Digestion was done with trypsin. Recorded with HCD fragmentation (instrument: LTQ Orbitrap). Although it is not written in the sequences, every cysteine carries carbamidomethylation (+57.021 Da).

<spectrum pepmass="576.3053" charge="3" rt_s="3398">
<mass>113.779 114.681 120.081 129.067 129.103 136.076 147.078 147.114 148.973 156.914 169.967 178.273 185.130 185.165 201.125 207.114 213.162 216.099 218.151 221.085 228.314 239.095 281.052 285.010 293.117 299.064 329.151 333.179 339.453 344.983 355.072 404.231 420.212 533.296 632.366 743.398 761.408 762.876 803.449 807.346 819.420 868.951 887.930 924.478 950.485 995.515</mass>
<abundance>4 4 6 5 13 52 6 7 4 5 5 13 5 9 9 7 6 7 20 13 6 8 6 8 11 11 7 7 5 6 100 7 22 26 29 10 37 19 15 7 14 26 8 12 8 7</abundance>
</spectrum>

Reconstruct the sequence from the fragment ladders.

The 3+ precursor ion, m/z 576.3053, has neutral mass 1725.894 Da.

From the C-terminus, the y series, with water plus one proton (19.018) as its origin:
y1 147.114: +128.096 = K
y2 218.151: +71.037 = A
y3 333.179: +115.028 = D
y4 420.212: +87.033 = S
y5 533.296: +113.084 = L/I
y6 632.366: +99.070 = V
y7 761.408: +129.042 = E
y8 924.478: +163.070 = Y
y9 995.515: +71.037 = A
Step from the final y ion to the whole peptide (MH+): 731.39 = residues not identified by this step

b ions: N-terminus first, starting mass one proton (1.007):
b? 404.231: +403.224 = residues not identified by this step
b? 803.449: +399.218 = residues not identified by this step

Between the cleavages of b 404.231 and y 995.515, by the precursor mass: 328.16 = residues not identified by this step

Sequence with mass gaps: <403.224><328.16>AYEVLSDAK. L is written for L/I.

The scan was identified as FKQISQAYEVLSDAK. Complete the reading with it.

FKQ weighs 403.222, for the gap of 403.224.
ISQ weighs 328.175, for the gap of 328.16.
Total: 1725.894 Da calculated, 1725.894 Da from the precursor.

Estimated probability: 99%
Matched peaks: 120.08 (imm. F) | 129.10 (y1-H2O) | 136.08 (imm. Y) | 147.11 (y1) | 185.17 (VL-CO internal) | 201.13 (y2-NH3) | 213.16 (VL internal) | 216.10 (SQ internal) | 218.15 (y2) | 293.12 (YE internal) | 333.18 (y3) | 404.23 (b3) | 420.21 (y4) | 533.30 (y5) | 632.37 (y6) | 743.40 (y7-H2O) | 761.41 (y7) | 803.45 (b7) | 924.48 (y8) | 995.52 (y9)